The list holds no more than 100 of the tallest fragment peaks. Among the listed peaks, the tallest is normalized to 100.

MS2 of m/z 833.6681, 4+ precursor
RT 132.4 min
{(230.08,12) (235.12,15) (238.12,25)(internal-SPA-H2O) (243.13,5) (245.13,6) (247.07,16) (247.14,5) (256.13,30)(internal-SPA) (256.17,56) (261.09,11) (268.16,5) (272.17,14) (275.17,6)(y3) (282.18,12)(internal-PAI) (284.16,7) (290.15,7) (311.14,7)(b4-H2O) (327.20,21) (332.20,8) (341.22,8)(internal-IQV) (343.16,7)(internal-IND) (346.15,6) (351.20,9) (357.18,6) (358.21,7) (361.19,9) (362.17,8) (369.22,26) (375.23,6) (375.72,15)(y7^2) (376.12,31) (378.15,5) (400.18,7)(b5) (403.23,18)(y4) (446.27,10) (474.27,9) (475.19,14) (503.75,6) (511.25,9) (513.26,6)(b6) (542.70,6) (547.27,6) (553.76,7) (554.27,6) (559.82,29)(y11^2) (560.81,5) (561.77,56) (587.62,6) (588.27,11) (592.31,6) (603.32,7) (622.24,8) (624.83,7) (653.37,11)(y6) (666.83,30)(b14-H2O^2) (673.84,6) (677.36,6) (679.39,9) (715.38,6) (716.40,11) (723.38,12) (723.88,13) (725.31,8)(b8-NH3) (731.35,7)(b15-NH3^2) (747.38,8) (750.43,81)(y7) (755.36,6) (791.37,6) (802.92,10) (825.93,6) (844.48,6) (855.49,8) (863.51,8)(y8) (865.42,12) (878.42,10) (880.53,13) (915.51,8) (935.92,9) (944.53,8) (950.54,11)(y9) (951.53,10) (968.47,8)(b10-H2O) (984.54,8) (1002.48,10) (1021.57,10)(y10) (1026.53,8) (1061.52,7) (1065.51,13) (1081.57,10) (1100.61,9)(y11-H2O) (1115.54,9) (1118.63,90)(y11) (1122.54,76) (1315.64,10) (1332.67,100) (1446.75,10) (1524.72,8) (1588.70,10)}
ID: GSSPAINDMLGGHIQVM[+15.9949]FDNLPASLPHIQAGK (confidence 55%) or GSSPAINDM[+15.9949]LGGHIQVMFDNLPASLPHIQAGK (confidence 35%)
These differ only in where the modification sits.
Organism: Cupriavidus metallidurans

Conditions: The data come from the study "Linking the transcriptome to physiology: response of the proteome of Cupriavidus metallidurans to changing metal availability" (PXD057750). The sample is from Cupriavidus metallidurans CH34. Experimental condition: medium: Tris-buffered mineral salt medium with sodium gluconate. Protease used: trypsin. The instrument in this experiment was Orbitrap Exploris 480; ions were fragmented by HCD.